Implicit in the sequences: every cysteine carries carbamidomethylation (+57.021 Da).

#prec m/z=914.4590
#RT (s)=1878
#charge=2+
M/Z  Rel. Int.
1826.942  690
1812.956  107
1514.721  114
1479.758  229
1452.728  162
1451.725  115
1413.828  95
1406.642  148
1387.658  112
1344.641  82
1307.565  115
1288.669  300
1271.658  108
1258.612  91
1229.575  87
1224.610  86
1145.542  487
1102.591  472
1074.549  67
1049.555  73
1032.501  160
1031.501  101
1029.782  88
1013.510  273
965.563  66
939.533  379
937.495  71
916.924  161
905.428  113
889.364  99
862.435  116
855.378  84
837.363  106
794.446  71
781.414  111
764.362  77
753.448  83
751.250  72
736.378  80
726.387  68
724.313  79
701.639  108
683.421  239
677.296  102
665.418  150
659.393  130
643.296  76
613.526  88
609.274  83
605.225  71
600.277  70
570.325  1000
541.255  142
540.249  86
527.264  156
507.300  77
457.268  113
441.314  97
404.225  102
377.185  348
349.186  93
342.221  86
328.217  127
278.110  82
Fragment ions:
  278.110 b2
  349.186 a3
  377.185 b3
  540.249 b4
  570.325 y6
  683.421 y7
  794.446 y8-NH3
  939.533 y9
  1102.591 y10
  1258.612 b9
  1271.658 y11-NH3
  1288.669 y11
  1451.725 y12
  1452.728 y12+i
Call: NYVYWYQQLPGTAPK
Match probability: 99%
PTMs: none
Precursor error: +2.3 ppm
Cleavages seen: 7 of 14
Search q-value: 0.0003
Protein match: Immunoglobulin lambda variable 1-47 (IGLV1-47, P01700)
Species: Homo sapiens
Termini: one end was not made by the enzyme
Residues the ladder does not order: N1-Y2, P10-K15

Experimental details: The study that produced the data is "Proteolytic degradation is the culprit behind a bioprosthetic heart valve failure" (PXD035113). The biological material was derived from Homo sapiens. The study asks which factors drive structural valve deterioration of bioprosthetic heart valves fixed with ethylene glycol diglycidyl ether (EGDE) instead of glutaraldehyde. Proteomes of EGDE-treated bioprosthetic valves explanted because of structural valve deterioration were compared with native aortic valves excised for calcific aortic valve disease. The peptides result from digestion with trypsin. Run on maXis.